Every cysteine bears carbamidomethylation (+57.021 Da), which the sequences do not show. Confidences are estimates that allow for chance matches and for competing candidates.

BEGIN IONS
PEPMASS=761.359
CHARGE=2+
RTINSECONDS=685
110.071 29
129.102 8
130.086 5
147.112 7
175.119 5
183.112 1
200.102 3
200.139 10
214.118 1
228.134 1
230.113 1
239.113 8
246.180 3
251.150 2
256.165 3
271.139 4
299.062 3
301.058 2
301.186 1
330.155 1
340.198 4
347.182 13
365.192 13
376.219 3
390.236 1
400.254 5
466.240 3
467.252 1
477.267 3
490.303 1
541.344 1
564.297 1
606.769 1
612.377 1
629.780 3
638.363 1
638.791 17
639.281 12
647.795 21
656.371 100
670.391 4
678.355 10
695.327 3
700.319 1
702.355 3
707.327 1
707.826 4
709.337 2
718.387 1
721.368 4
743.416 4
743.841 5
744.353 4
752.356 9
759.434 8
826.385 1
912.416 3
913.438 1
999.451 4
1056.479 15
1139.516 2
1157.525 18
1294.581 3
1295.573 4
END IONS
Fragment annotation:
- y(1)+, 147.112
- y(2)+, 246.180
- y(4)+, 390.236
- y(5)+, 477.267
- y(6)+, 564.297
- y(10)+, 912.416
- y(11)+, 999.451
- y(12)+, 1056.479
- y(13)+, 1157.525
- y(14)+, 1294.581
- y(14)++, 647.795
- b(2)+, 228.134
- b(3)+, 365.192
- b(4)+, 466.240
- y(1)-H2O+, 129.102
- y(1)-NH3+, 130.086
- y(13)-H2O+, 1139.516
- y(14)-H2O++, 638.791
- y(14)-NH3++, 639.281
- y(15)-H2O++, 695.327
- b(3)-H2O+, 347.182
- a(2)+, 200.139
- precursor-H2O++, 752.356
- int HT, 239.113
- int IH, 251.150
- immonium H, 110.071
Peptide matches:
#1 NIHTGSSSSSSSGSVK [0.99]
Formula: C59H100N20O27 | Calculated mass: 1520.7067 Da | Intensity explained: 51% | Cleavages seen: 10 of 15 | From protein: Uncharacterized protein KIAA0232 (KIAA0232, Q92628) | Position in protein: 345-360 | Measured neutral mass: 1520.703 Da | Order not shown by the fragments: N1-I2, G13-S14

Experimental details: The analysed material came from Homo sapiens. Ion dissociation was performed by HCD.